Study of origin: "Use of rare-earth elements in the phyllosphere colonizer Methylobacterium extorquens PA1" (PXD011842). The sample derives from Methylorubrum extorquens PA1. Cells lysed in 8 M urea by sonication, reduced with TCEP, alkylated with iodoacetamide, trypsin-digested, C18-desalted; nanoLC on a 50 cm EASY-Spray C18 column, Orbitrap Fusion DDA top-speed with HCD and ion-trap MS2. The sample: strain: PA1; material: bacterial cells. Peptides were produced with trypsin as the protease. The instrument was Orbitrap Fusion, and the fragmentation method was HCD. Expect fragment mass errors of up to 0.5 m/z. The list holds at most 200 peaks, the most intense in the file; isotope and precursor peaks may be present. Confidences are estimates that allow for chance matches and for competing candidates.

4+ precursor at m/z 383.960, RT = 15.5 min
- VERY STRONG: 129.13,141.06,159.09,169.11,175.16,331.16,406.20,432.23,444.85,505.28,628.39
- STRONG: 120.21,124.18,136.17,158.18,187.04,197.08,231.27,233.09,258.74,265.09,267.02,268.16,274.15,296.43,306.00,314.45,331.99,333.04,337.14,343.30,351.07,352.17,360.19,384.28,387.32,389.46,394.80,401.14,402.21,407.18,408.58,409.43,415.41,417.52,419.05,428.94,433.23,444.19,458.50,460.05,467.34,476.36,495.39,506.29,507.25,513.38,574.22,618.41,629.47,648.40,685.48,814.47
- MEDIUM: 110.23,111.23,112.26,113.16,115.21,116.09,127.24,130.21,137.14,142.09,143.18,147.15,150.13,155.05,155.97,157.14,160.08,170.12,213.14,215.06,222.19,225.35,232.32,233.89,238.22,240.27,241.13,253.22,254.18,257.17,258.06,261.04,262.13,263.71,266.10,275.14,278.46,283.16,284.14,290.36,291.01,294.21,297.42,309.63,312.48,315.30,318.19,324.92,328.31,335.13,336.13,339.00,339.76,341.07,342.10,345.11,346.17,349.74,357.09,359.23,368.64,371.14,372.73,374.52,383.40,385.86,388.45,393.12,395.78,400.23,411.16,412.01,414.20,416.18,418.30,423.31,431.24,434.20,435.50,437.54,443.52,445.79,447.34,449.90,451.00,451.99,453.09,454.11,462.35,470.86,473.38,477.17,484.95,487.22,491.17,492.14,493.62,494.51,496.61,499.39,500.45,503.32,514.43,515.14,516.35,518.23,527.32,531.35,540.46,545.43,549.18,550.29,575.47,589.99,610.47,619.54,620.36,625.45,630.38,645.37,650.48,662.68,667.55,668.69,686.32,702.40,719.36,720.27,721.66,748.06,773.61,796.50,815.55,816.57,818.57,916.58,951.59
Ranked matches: {"GEPAVKHEGPVTGVR": 0.99}
PTMs: none; Elemental formula: C66H109N21O21; Calculated monoisotopic mass: 1531.8107 Da; Share of listed intensity explained: 23%; Backbone bonds with an ion: 13 of 14; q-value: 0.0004; Neutral mass: 1531.811 Da; Order not fixed by the main ion series: G1-E2
Peak assignments: 157.14: y1-H2O; 159.09: a2; 175.16: y1; 187.04: b2; 274.15: y2; 284.14: b3; 331.16: y3; 337.14: b4-H2O; 343.30: y7++; 360.19: b7++; 417.52: y12+++; 432.23: y4; 433.23: y4 iso1; 476.36: y9++; 531.35: y5; 540.46: y10++; 589.99: y11++; 625.45: y12++; 628.39: y6; 685.48: y7; 686.32: y7 iso1; 719.36: b7; 814.47: y8; 815.55: y8 iso1; 951.59: y9